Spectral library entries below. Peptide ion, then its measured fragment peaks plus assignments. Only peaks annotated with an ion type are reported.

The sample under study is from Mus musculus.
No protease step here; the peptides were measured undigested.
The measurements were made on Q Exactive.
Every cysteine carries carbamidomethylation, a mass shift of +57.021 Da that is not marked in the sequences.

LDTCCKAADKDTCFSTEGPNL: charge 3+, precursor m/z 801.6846
• 2271.901 — 100 b_20
• 2060.810 — 56 b_18
• 2003.799 — 39 b_17
• 2042.808 — 35 b_18-H2O
• 120.080 — 30 immonium F
• 212.102 — 23 PN internal
• 343.196 — 23 y_3
• 1030.921 — 22 b_18++
• 229.118 — 19 b_2
• 400.218 — 16 y_4
• 1539.629 — 15 b_13
• 920.383 — 14 b_8
• 2254.887 — 13 b_20-NH3
• 326.171 — 12 y_3-NH3
• 796.007 — 12 prec-NH3+++
• 383.192 — 12 y_4-NH3
• 269.124 — 11 GPN internal
• 849.359 — 11 b_7
• 133.042 — 11 immonium C(cam)
• 132.102 — 10 y_1
• 1985.775 — 9 b_17-H2O
• 1035.413 — 9 b_9
• 929.385 — 9 b_16-NH3++
• 201.122 — 9 a_2
• 102.055 — 9 immonium E
• 937.884 — 7 b_16++
• 887.365 — 7 b_15++
• 262.085 — 6 TC internal
• 690.307 — 5 b_12++
• 382.207 — 5 y_4-H2O
Probability correct: 90%

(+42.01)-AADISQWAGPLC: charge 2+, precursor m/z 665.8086
• 179.048 — 100 y_1
• 300.119 — 83 b_3
• 446.207 — 69 y_4
• 389.185 — 56 y_3
• 413.202 — 53 b_4
• 385.208 — 29 a_4
• 187.071 — 25 AD internal
• 185.092 — 25 b_2
• 814.375 — 23 b_7
• 517.244 — 20 y_5
• 500.235 — 19 b_5
• 114.055 — 18 b_1
• 703.323 — 17 y_6
• 155.082 — 17 GP internal
• 268.165 — 16 GPL internal
• 133.043 — 14 immonium C(cam)
• 292.132 — 14 y_2
• 482.224 — 14 b_5-H2O
• 183.149 — 12 PL-CO internal
• 201.123 — 12 IS internal
• 211.144 — 12 PL internal
• 339.202 — 9 AGPL internal
• 610.282 — 8 b_6-H2O
• 226.119 — 8 AGP internal
• 216.098 — 8 SQ internal
• 473.212 — 8 SQWA internal
• 402.176 — 8 SQW internal
• 272.124 — 7 a_3
• 628.293 — 6 b_6
• 159.077 — 6 AD-CO internal
• 885.410 — 6 b_8
• 159.092 — 5 immonium W
• 315.144 — 4 QW internal
• 127.087 — 4 GP-CO internal
• 229.118 — 4 DI internal
• 387.188 — 4 ADIS internal
• 101.070 — 3 immonium Q
• 942.428 — 3 b_9
• 796.362 — 3 b_7-H2O
• 831.382 — 3 y_7
• 329.181 — 2 ISQ internal
Probability correct: 99%

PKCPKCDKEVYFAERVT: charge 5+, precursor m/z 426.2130
• 1377.660 — 100 a_11
• 120.081 — 83 immonium F
• 504.276 — 41 y_4
• 136.075 — 34 immonium Y
• 575.312 — 32 y_5
• 1405.650 — 29 b_11
• 1242.594 — 24 b_10
• 1214.598 — 13 a_10
• 1143.519 — 9 b_9
• 375.235 — 9 y_3
• 226.154 — 8 b_2
• 386.182 — 8 b_3
• 486.266 — 8 y_4-H2O
• 102.055 — 7 y_1-H2O
• 133.043 — 5 immonium C(cam)
• 120.065 — 4 y_1
• 557.298 — 3 y_5-H2O
• 357.187 — 3 AER internal
• 240.133 — 3 KE-H2O internal
• 201.122 — 2 y_2-H2O
• 258.144 — 2 KE internal
• 201.086 — 2 AE internal
• 173.091 — 2 AE-CO internal
Probability correct: 98%

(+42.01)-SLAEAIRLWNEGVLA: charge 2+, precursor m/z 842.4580
• 1382.692 — 100 b_12
• 1481.764 — 92 b_13
• 1082.599 — 70 b_9
• 203.138 — 70 y_2
• 1453.769 — 66 a_13
• 243.132 — 57 b_2
• 314.169 — 38 b_3
• 896.505 — 37 b_8
• 159.091 — 36 immonium W
• 783.432 — 36 b_7
• 225.122 — 33 b_2-H2O
• 443.213 — 32 b_4
• 1326.650 — 26 b_11 iso1
• 1196.625 — 24 b_10
• 1325.657 — 23 b_11
• 514.245 — 22 b_5
• 1241.698 — 22 y_11
• 215.139 — 20 a_2
• 691.844 — 19 b_12++
Probability correct: 99%